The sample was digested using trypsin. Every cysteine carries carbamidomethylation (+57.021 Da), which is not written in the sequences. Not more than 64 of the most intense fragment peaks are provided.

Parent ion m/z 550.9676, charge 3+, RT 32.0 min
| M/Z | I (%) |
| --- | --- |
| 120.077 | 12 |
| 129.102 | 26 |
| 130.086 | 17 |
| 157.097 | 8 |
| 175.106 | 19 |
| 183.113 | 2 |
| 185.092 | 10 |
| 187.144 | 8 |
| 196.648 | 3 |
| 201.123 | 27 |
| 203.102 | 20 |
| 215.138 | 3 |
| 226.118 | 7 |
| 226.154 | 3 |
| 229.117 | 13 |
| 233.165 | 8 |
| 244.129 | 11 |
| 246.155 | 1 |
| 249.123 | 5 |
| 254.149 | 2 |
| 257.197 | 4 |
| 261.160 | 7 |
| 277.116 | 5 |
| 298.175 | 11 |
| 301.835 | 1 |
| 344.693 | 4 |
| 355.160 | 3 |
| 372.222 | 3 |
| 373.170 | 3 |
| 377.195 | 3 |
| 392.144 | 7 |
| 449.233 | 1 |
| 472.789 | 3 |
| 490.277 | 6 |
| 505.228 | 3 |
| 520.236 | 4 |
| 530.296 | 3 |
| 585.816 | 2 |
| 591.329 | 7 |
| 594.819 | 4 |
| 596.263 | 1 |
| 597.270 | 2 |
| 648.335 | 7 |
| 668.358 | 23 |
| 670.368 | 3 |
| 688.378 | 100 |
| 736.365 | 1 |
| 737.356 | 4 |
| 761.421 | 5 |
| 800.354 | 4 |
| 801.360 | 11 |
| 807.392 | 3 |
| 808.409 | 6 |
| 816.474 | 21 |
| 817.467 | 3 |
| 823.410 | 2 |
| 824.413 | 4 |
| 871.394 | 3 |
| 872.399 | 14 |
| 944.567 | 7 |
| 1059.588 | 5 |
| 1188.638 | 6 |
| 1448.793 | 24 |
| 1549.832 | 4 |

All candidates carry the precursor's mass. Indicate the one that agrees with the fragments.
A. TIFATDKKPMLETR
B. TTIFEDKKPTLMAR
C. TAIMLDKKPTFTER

Candidate B.

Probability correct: 99%
Annotation:
* 688.38 = y6
* 1448.79 = y12
* 668.36 = y11(2+)
* 816.47 = y7
* 203.10 = b2
* 175.11 = a2
* 298.18 = b3-H2O
* 244.13 = internal-DK
* 185.09 = b2-H2O
* 233.17 = internal-IF-CO
* 187.14 = internal-TI-CO
* 261.16 = internal-IF
* 591.33 = y5
* 392.14 = internal-FED
* 944.57 = y8
* 490.28 = y4
* 1188.64 = y10
* 249.12 = internal-FE-CO
* 277.12 = internal-FE
* 1059.59 = y9
* 594.82 = y10(2+)
* 257.20 = internal-KK
* 344.69 = y6(2+)
* 1549.83 = y13
* 520.24 = internal-FEDK
* 505.23 = internal-IFED
* 377.20 = y3
* 472.79 = y8(2+)
* 670.37 = y6-H2O
* 530.30 = y9(2+)
* 226.15 = internal-KP
* 372.22 = internal-DKK
* 355.16 = internal-EDK-H2O
* 373.17 = internal-EDK
* 215.14 = internal-TI
* 585.82 = y10-H2O(2+)
* 246.16 = y2